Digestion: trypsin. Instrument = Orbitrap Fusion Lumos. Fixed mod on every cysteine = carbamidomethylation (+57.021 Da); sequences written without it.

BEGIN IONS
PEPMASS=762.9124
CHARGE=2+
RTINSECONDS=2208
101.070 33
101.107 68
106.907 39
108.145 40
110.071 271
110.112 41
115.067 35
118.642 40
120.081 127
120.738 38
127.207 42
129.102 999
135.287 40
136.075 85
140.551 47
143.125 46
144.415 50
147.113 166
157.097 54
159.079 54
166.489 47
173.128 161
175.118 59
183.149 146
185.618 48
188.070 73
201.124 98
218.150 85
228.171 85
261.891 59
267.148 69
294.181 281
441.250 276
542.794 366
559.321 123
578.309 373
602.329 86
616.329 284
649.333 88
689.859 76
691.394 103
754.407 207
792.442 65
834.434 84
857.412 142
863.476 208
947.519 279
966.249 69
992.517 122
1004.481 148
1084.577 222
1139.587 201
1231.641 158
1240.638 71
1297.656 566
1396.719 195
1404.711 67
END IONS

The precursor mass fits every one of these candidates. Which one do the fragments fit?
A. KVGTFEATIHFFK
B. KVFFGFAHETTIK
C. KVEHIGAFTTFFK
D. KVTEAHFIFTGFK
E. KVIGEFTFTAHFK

The answer is A.

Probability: 99%
Peak identities: a(1) = 101.107, imm H = 110.071, imm F = 120.081, y(1)-H2O = 129.102, y(1) = 147.113, int(VG) = 157.097, b(2) = 228.171, y(2) = 294.181, y(3) = 441.250, b(10)++ = 542.794, y(4) = 578.309, b(11)++ = 616.329, y(11)++ = 649.333, b(12)++ = 689.859, y(5) = 691.394, parent-NH3++ = 754.407, y(6) = 792.442, b(8) = 834.434, y(7) = 863.476, b(9) = 947.519, y(8) = 992.517, b(10) = 1084.577, y(9) = 1139.587, b(11) = 1231.641, y(10) = 1240.638, y(11) = 1297.656, y(12) = 1396.719